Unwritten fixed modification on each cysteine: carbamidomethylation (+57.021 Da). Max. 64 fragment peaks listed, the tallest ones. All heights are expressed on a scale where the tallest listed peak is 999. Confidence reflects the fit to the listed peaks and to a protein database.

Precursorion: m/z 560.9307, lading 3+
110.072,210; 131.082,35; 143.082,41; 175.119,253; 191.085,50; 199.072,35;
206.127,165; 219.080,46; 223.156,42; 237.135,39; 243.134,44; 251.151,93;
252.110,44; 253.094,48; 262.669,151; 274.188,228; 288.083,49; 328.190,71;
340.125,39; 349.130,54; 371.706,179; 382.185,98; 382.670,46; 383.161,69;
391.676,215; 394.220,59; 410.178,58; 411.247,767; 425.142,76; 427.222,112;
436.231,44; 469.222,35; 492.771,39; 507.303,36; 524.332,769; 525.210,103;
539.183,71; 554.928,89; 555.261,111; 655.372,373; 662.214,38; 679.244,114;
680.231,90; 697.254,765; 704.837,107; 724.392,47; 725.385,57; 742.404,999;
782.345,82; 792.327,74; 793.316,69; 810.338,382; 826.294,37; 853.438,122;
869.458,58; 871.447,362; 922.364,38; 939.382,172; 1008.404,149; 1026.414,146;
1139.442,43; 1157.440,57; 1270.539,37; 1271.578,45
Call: GTNHDGDIESMLHVR
Reliability: 0.99
Modifications: none
Mass error: +1.0 ppm
Share of listed intensity explained: 92%
Protein's organism: Homo sapiens
Order not fixed by the main ion series: G1-N3, G6-D7
Matched peaks: 742.404: y6; 524.332: y4; 411.247: y3; 697.254: b7; 810.338: b8; 655.372: y5; 871.447: y7; 175.119: y1; 274.188: y2; 110.072: immonium H; 371.706: y6++; 939.382: b9; 206.127: y3++; 262.669: y4++; 1008.404: b10-H2O; 1026.414: b10; 853.438: y7-H2O; 679.244: b7-H2O; 427.222: y7-H2O++; 555.261: parent-NH3+++; 704.837: y12++; 525.210: b5; 382.185: a4; 251.151: int(LH); 680.231: b7-NH3; 554.928: parent-H2O+++; 782.345: a8; 425.142: int(HDGD); 792.327: b8-H2O; 328.190: y5++; 793.316: b8-NH3; 394.220: y3-NH3; 410.178: b4; 725.385: y6-NH3; 349.130: b7++; 191.085: int(SM-CO); 288.083: int(DGD); 253.094: int(HD); 724.392: y6-H2O; 219.080: int(SM); 436.231: y7++; 243.134: int(IE); 252.110: int(NH); 1139.442: b11-H2O; 223.156: int(LH-CO); 492.771: y8++; 340.125: b7-H2O++; 237.135: int(HV); 922.364: b9-NH3; 1270.539: b12; 507.303: y4-NH3; 131.082: a2; 469.222: int(SMLH)

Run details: Origin (species): Homo sapiens. Fragmentation technique: HCD.